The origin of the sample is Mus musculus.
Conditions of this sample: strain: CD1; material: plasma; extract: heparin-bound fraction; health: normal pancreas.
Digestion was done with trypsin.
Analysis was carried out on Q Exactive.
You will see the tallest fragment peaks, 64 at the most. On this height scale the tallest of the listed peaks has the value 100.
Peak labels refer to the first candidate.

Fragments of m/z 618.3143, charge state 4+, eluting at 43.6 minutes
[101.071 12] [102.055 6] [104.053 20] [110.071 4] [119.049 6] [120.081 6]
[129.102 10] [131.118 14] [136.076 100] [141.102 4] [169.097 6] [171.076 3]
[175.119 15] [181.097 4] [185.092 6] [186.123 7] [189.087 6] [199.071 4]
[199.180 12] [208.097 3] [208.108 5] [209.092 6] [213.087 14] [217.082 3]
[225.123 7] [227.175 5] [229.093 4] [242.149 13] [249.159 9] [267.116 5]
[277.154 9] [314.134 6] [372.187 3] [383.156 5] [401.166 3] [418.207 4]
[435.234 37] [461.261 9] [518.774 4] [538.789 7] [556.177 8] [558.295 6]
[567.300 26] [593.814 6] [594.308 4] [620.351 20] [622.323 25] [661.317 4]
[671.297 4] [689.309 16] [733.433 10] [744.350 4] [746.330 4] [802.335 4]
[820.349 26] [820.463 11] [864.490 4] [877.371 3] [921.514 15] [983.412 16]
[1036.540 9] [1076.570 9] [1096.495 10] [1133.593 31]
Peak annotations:
mz,ion
175.119,y1 +R
435.234,y3 +PY
620.351,y4 +K[Carbamidomethyl]
733.433,y5 +I
820.463,y6 +S
921.514,y7 +T
461.261,y7 2+
1036.540,y8 +D
518.774,y8 2+
1133.593,y9 +P
567.300,y9 2+
186.123,b2 +KG
372.187,b4 +GE
689.309,b7 +TSE
820.349,b8 +M
983.412,b9 +Y
1096.495,b10 +L
418.207,y3-NH3
558.295,y9-H2O 2+
622.323,y10-H2O 2+
169.097,b2-NH3
671.297,b7-H2O
802.335,b8-H2O
661.317,a7
171.076,int TS-H2O
185.092,int PD-CO
189.087,int TS
199.071,int SE-H2O
199.180,int LI-CO
213.087,int PD
217.082,int SE
227.175,int LI
242.149,int IQ
249.159,int YL-CO
277.154,int YL
314.134,int PDT
401.166,int PDTS
101.071,Q immonium
102.055,E immonium
104.053,M immonium
136.076,Y immonium
Assignment: KGGETSEMYLIQPDTSIK[Carbamidomethyl]PYR
Probability correct: 90%
Elemental formula: C108H172N28O36S; Calculated monoisotopic mass: 2469.2210 Da; Share of listed intensity explained: 81%; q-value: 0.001; Protein: Fibrinogen beta chain (Fgb, Q8K0E8); Protein positions: 237-257; Species: Mus musculus; Precursor neutral mass: 2469.228 Da; Stretches of unproven order: K1-G2, G3-E4, T5-E7, I11-Q12, P19-Y20